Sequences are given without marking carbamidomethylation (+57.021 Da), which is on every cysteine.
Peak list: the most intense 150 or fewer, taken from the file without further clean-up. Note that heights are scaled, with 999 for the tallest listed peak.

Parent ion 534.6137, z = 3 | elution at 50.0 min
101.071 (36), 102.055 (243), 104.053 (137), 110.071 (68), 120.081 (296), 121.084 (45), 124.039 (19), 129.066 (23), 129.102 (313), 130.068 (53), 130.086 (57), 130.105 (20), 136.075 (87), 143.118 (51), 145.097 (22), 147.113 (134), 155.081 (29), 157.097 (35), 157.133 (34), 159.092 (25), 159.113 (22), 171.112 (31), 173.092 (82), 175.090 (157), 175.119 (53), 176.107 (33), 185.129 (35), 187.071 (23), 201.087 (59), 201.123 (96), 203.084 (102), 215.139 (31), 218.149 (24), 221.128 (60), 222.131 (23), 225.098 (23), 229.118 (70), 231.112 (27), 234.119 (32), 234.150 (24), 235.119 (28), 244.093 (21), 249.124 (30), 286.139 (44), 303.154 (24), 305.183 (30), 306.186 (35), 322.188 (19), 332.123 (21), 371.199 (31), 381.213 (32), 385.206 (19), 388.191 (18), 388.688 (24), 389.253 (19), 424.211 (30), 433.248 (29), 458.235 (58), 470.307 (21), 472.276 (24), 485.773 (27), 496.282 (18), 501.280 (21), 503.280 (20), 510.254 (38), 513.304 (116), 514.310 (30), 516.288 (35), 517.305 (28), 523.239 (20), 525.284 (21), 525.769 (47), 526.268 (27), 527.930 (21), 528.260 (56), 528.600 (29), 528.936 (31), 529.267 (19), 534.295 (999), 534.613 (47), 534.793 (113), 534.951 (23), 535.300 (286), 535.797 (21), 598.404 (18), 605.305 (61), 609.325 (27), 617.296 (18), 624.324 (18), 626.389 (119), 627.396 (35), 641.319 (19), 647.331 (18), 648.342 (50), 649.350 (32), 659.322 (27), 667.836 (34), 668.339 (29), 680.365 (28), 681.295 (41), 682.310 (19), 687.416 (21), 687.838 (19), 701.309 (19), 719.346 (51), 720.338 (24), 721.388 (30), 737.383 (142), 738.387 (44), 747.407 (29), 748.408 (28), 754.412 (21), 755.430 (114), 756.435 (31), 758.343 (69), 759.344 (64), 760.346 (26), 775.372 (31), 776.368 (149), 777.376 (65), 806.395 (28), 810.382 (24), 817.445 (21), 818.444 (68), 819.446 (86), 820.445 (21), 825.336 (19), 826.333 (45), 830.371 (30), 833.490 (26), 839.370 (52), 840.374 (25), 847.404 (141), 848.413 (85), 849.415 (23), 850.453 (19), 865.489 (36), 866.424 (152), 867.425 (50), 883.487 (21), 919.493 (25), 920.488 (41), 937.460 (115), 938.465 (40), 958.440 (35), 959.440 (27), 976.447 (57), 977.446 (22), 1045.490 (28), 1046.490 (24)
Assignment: KVGLDIEAGNFSHSK
Confidence: 99%
Runners-up: nothing close
PTMs: none | Chemical formula: C70H112N20O23 | Cleavages seen: 11 of 14 | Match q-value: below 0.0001 | Precursor neutral mass: 1600.819 Da | Order not shown by the fragments: K1-V2, L4-D5, H13-S14
Marked peaks: 147.113 y1; 371.199 y3; 458.235 y4; 605.305 y5; 303.154 y5++; 719.346 y6; 776.368 y7; 388.688 y7++; 847.404 y8; 424.211 y8++; 976.447 y9; 659.322 y12++; 687.838 y13++; 513.304 b5; 626.389 b6; 755.430 b7; 883.487 b9; 129.102 y1-H2O; 130.086 y1-NH3; 830.371 y8-NH3; 958.440 y9-H2O; 496.282 b5-NH3; 305.183 b6-NH3++; 534.613 p+++; 286.139 int GLD; 385.206 int VGLD; 102.055 imm. E; 110.071 imm. H; 120.081 imm. F; 121.084 imm. F isotope; 130.105 y1-H2O isotope; 514.310 b5 isotope; 534.951 p+++ isotope; 627.396 b6 isotope; 756.435 b7 isotope; 777.376 y7 isotope; 848.413 y8 isotope; 849.415 y8 2nd isotope; 959.440 y9-H2O isotope; 977.446 y9 isotope

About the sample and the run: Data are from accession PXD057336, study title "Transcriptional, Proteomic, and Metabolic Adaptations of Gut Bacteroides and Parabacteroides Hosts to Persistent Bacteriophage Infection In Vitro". Peptides were produced with trypsin as the protease. Fragmentation: HCD; instrument: Orbitrap Exploris 480.